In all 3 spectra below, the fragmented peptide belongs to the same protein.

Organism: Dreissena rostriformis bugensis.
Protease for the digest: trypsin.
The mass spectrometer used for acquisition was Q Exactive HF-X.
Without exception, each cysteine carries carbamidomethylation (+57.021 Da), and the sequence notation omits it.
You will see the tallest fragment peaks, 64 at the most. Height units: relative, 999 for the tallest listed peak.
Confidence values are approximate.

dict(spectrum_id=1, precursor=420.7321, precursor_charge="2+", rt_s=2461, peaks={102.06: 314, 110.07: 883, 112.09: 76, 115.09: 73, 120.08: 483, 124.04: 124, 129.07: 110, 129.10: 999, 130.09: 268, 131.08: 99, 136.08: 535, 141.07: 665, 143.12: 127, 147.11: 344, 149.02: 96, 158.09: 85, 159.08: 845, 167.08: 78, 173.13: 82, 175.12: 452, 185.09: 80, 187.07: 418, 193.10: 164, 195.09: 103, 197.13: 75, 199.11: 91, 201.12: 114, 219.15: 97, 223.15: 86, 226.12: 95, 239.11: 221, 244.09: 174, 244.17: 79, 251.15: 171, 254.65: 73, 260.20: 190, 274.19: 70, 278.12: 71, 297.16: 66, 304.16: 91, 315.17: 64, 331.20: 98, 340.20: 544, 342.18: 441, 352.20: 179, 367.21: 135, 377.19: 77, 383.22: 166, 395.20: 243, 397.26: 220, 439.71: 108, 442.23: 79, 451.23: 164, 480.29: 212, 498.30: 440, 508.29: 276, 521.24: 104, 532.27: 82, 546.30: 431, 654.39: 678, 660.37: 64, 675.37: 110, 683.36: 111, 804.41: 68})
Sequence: GEGVTHLK (confidence 99%)
Ion assignments: 147.11 is y1, 260.20 is y2, 397.26 is y3, 498.30 is y4, 654.39 is y6, 187.07 is b2, 244.09 is b3, 129.10 is y1-H2O, 130.09 is y1-NH3, 480.29 is y4-H2O, 383.22 is y7-H2O^2+, 159.08 is a2, 352.20 is int. THL, 395.20 is int. GVTH, 102.06 is imm(E), 110.07 is imm(H)

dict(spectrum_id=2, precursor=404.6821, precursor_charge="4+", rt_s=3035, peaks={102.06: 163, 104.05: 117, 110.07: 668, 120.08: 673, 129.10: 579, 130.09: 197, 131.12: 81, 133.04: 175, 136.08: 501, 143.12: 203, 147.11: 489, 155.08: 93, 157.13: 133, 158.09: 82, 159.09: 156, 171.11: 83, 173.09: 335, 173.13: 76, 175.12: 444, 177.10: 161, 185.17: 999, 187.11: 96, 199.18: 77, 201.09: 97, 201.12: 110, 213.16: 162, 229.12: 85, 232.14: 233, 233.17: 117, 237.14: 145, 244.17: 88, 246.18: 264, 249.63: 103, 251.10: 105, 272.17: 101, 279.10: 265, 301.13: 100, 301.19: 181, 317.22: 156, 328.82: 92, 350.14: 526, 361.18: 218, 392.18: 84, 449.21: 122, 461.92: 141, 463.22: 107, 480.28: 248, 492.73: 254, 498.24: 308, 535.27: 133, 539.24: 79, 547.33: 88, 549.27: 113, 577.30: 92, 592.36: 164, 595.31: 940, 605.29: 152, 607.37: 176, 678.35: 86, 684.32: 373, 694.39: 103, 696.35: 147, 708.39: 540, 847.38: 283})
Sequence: ICGSDVHYWHEGR (confidence 99%)
Ion assignments: 175.12 is y1, 232.14 is y2, 361.18 is y3, 498.24 is y4, 249.63 is y4^2+, 684.32 is y5, 847.38 is y6, 492.73 is y7^2+, 328.82 is y7^3+, 158.09 is y1-NH3, 539.24 is parent^3+, 102.06 is imm(E), 110.07 is imm(H), 133.04 is imm(C(cam)), 136.08 is imm(Y), 159.09 is imm(W)

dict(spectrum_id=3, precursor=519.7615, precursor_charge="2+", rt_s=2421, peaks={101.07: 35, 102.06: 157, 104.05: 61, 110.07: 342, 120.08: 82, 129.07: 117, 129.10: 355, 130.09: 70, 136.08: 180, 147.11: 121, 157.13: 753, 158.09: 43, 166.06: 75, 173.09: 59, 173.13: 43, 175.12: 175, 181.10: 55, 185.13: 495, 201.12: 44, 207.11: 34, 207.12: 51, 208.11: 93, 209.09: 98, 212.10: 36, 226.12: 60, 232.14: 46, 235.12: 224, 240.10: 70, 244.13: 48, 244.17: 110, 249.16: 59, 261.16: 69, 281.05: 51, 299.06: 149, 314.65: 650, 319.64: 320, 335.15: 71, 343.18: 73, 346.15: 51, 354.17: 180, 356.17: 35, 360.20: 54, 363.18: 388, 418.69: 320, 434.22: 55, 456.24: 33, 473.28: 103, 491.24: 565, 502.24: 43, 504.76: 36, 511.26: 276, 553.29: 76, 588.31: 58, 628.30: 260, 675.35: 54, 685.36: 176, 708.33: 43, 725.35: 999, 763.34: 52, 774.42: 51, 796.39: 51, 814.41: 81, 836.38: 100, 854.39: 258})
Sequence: AIEPHGVCR (confidence 99%)
Ion assignments: 175.12 is y1, 335.15 is y2, 434.22 is y3, 491.24 is y4, 628.30 is y5, 314.65 is y5^2+, 725.35 is y6, 363.18 is y6^2+, 854.39 is y7, 185.13 is b2, 158.09 is y1-NH3, 708.33 is y6-NH3, 836.38 is y7-H2O, 418.69 is y7-H2O^2+, 157.13 is a2, 207.12 is int. PH-CO, 235.12 is int. PH, 102.06 is imm(E), 110.07 is imm(H)

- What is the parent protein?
  Sorbitol dehydrogenase (DPMN_051094, A0A9D4HMZ2, Dreissena polymorpha).

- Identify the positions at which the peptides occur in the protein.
  ICGSDVHYWHEGR (6-18), GEGVTHLK (43-50), AIEPHGVCR (56-64).

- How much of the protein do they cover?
  Of the 317 residues in the protein, the peptides cover 30, or 9%.